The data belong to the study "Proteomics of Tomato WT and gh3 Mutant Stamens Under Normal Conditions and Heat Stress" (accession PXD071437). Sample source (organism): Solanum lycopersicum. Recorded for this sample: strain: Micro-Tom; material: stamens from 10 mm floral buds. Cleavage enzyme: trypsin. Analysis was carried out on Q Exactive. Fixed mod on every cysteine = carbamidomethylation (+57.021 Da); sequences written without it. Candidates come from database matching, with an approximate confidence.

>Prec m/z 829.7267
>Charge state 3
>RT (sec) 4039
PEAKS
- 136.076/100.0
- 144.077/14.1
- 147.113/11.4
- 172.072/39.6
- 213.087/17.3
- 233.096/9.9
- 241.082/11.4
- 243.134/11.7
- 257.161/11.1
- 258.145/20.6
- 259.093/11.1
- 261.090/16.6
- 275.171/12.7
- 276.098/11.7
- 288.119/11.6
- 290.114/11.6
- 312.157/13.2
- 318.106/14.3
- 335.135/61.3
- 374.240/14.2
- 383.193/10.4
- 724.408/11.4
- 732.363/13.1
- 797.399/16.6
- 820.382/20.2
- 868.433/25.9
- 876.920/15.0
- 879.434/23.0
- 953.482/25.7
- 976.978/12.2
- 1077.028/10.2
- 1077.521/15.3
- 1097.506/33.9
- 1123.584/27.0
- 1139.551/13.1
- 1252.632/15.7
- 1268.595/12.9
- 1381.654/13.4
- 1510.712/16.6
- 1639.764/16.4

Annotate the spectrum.
Y immonium (136.076), a2 (144.077), y1 (147.113), b2 (172.072), internal EE-H2O (241.082), internal IE (243.134), y2-H2O (257.161), y2-NH3 (258.145), internal EE (259.093), y2 (275.171), internal AES (288.119), b3-NH3 (318.106), b3 (335.135), y3 (374.240), y6 (724.408), y14 2+ (820.382), y15 2+ (876.920), y8 (953.482), y17 2+ (976.978), y19 2+ (1077.028), y19 2+ isotope (1077.521), y10 (1123.584), y11 (1252.632), y12 (1381.654), y13 (1510.712), y14 (1639.764)

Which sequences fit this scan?
NGYAESLIEEEEGINDHNVVQK
Posterior probability: 0.99

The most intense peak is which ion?
m/z 136.076 = Y immonium; the immonium ion of tyrosine.